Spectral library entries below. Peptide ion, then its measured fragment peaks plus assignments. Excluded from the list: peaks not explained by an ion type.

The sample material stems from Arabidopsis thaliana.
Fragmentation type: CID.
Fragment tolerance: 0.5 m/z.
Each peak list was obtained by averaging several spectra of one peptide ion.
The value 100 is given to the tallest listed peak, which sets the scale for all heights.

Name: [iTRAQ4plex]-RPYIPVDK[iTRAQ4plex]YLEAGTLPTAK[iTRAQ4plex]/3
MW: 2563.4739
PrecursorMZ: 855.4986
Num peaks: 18
560.40 63 y4
629.43 27 b8^2+
673.45 14 y5
674.47 19 b4
767.71 53 b10^2+
774.62 17 y6
790.40 48 y12^2+
831.81 100 y7 or b11^2+
867.72 30 b12^2+
902.59 26 y8
903.56 14 y8 isotope
946.42 42 y15^2+ or b14^2+
985.57 53 b7
986.51 28 b7 isotope
1003.32 65 b15^2+
1031.57 20 y9
1132.79 40 y18^2+
1144.66 12 y10
Match probability: 0.99

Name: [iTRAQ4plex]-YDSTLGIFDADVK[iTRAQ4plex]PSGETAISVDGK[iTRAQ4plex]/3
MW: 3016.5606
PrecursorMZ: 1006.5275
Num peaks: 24
463.33 6 y3
781.46 36 b6
833.62 5 y7
838.69 100 y14^2+
931.70 67 y16^2+
934.58 13 y8
988.92 22 y17^2+
1041.56 11 b8
1119.36 20 y19^2+
1147.84 86 y20^2+
1156.57 24 b9
1157.57 18 b9 isotope
1204.40 38 y21^2+
1228.71 7 b21^2+
1286.70 7 y12-18
1304.68 95 y12
1305.75 57 y12 isotope
1335.97 56 b23^2+
1342.64 37 b11
1343.62 23 b11 isotope
1441.65 11 b12
1442.69 9 b12 isotope
1576.90 6 y13
1676.06 3 y14
Match probability: 0.99